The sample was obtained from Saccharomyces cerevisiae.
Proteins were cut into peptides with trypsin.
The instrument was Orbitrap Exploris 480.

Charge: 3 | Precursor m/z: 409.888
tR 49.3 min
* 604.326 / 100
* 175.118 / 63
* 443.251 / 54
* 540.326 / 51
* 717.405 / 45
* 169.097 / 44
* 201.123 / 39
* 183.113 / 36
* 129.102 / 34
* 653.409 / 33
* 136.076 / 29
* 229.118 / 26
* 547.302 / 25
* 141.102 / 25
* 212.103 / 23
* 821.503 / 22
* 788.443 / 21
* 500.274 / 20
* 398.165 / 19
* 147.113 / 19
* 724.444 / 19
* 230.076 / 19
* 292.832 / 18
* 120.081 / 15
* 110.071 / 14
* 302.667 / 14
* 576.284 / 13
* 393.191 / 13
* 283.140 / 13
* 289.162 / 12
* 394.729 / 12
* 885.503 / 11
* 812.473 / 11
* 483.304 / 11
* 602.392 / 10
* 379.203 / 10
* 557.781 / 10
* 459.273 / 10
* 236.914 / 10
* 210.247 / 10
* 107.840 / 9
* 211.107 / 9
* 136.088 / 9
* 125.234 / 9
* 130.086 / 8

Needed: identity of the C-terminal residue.
Lysine (K)

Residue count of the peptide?
11 residues.

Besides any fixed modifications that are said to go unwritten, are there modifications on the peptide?
Yes, the following: oxidation on M9.

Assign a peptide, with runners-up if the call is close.
LDNPAIGPM(ox)RK (0.99)

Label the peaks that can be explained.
[(147.11, "y1"), (547.30, "y4"), (604.33, "y5"), (302.67, "y5 2+"), (717.41, "y6"), (788.44, "y7"), (394.73, "y7 2+"), (885.50, "y8"), (443.25, "y8 2+"), (500.27, "y9 2+"), (557.78, "y10 2+"), (229.12, "b2"), (129.10, "y1-H2O"), (130.09, "y1-NH3"), (483.30, "y4-CH4SO"), (540.33, "y5-CH4SO"), (653.41, "y6-CH4SO"), (724.44, "y7-CH4SO"), (821.50, "y8-CH4SO"), (211.11, "b2-H2O"), (201.12, "a2"), (141.10, "int. PA-CO"), (169.10, "int. PA"), (212.10, "int. NP"), (230.08, "int. DN"), (283.14, "int. NPA"), (398.17, "int. DNPA")]